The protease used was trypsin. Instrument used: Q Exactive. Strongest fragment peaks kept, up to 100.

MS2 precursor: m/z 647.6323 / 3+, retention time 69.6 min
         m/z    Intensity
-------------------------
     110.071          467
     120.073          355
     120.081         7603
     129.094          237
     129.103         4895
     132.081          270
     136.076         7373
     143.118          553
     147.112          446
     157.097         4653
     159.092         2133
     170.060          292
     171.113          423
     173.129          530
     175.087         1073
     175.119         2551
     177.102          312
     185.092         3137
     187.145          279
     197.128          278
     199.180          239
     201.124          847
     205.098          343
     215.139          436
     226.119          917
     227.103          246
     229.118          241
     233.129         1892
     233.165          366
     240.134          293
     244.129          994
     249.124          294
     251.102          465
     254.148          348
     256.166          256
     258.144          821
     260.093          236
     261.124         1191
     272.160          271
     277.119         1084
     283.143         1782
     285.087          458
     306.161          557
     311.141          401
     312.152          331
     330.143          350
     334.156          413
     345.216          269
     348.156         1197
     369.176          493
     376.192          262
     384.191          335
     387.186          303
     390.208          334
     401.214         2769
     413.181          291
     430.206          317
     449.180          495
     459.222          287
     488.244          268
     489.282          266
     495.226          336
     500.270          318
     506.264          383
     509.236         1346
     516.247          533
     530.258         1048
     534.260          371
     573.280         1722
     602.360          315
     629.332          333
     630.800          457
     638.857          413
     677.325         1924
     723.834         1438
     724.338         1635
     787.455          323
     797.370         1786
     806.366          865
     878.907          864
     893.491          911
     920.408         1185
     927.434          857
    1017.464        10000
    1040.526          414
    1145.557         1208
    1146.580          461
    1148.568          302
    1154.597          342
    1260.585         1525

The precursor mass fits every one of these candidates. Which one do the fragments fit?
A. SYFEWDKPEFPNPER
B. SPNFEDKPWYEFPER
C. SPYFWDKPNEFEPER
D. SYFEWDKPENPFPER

C = SPYFWDKPNEFEPER. The counts of b and y ions that match are 4 for A, 6 for B, 19 for C and 4 for D.

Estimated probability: 0.99
Matched peaks:
- y8, 1017.464
- imm(F), 120.081
- imm(Y), 136.076
- a2, 157.097
- b2, 185.092
- y3, 401.214
- y1, 175.119
- imm(W), 159.092
- y5, 677.325
- PY-28 internal, 233.129
- y12^2, 797.370
- YF-28 internal, 283.143
- y9^2, 573.280
- y11^2 isotope, 724.338
- y10, 1260.585
- y11^2, 723.834
- y8^2, 509.236
- y9, 1145.557
- b3, 348.156
- PY internal, 261.124
- y7, 920.408
- EF internal, 277.119
- y4, 530.258
- DK internal, 244.129
- y6, 806.366
- y13^2, 878.907
- y14^2, 927.434
- FW-28 internal, 306.161
- FWD internal, 449.180
- y10^2, 630.800
- FW internal, 334.156
- YF internal, 311.141
- b3-18, 330.143
- b4, 495.226
- y3-17, 384.191
- WDK internal, 430.206
- EF-28 internal, 249.124
- EP internal, 227.103